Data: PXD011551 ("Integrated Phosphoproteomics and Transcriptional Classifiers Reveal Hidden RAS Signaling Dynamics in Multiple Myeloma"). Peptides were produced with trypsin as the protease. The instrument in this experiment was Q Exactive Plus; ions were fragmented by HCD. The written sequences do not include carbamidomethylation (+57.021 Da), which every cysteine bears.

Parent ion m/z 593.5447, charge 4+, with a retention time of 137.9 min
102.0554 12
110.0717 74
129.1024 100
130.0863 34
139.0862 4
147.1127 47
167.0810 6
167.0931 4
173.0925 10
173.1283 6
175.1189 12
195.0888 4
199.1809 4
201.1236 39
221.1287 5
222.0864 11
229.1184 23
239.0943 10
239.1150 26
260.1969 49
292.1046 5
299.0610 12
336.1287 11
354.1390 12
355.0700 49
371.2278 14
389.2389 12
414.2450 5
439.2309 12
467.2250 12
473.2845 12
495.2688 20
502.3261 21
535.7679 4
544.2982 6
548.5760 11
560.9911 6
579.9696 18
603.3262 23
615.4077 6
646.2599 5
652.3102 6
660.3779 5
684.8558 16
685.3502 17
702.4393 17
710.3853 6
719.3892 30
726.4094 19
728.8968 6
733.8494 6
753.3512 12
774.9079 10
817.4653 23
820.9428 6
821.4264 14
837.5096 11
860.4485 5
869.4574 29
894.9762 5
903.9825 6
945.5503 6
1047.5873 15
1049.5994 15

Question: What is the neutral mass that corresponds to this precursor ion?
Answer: 2370.150 Da, obtained as 4 × (m/z − 1.00728).

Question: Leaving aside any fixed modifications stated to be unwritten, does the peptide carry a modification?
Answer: Yes - phosphorylation on S6.

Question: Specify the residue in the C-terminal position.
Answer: That is lysine (K).

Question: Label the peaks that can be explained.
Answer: y_1 +K = 147.1127; y_2 +L = 260.1969; y_3 +E = 389.2389; y_4 +I = 502.3261; y_5 +L = 615.4077; y_6 +S = 702.4393; y_7 +D = 817.4653; y_8^2 +K = 473.2845; y_12^2 = 660.3779; y_13^2 +H = 728.8968; y_15^2 +PS = 820.9428; b_2 +ID = 229.1184; b_4 +TH = 467.2250; y_1-18 = 129.1024; y_1-17 = 130.0863; y_3-18 = 371.2278; y_17-98^2 = 903.9825; a_2 = 201.1236; a_4 = 439.2309; internal TH = 239.1150; internal DTH-18 = 336.1287; internal DTH = 354.1390; imm(E) = 102.0554; imm(H) = 110.0717

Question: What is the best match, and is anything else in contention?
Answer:
1. IDTHPS(ph)PSHSSTVKDSLIELK (probable, 95%)

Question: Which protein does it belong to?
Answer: THO complex subunit 2 (THOC2, Q8NI27), residues 1412 to 1432.

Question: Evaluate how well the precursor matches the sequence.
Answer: The m/z should be 593.5440 in theory, so the error is +1.2 ppm.